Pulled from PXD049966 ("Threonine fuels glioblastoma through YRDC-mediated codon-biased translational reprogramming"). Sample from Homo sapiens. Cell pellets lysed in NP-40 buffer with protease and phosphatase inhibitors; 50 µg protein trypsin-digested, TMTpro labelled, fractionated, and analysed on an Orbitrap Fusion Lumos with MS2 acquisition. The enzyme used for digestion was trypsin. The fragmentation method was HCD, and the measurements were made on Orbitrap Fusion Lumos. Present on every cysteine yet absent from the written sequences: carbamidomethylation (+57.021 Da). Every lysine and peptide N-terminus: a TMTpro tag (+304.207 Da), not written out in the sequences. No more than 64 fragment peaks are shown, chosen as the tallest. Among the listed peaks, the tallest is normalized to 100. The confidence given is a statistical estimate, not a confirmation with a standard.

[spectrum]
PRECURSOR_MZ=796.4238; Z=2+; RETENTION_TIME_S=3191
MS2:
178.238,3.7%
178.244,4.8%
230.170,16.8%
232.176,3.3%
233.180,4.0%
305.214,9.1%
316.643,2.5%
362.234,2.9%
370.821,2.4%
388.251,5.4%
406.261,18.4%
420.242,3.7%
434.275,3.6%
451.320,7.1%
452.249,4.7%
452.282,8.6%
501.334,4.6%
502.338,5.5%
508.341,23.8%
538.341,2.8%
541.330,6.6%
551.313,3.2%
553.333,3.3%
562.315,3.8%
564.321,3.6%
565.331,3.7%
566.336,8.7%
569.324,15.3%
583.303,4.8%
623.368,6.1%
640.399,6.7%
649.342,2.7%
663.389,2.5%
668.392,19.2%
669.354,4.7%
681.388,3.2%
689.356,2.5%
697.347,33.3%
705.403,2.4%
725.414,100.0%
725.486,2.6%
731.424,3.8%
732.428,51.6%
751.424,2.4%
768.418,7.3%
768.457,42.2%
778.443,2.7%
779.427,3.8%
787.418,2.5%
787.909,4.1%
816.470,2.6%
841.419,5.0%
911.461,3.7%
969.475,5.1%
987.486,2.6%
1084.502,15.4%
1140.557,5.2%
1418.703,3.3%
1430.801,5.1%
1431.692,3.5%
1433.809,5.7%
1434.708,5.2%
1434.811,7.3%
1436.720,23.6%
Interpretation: FTQCQN[Deamidated]GK [very high, 99%]
Formula: C56[13C]14H112N14[15N]4O21S
Precursor mass error: +0.6 ppm
Intensity explained: 18%
Cleavages seen: 7 of 7
From protein: Structural maintenance of chromosomes protein 2 (SMC2, O95347)
Residues: 1171-1178
Taxon: Homo sapiens
Precursor neutral mass: 1590.833 Da
What each peak is:
451.320	y1
508.341	y2
623.368	y3
751.424	y4
911.461	y5
1140.557	y7
452.282	b1
553.333	b2
681.388	b3
841.419	b4
969.475	b5
1084.502	b6
787.418	precursor-H2O++
787.909	precursor-NH3++
305.214	cleaved tag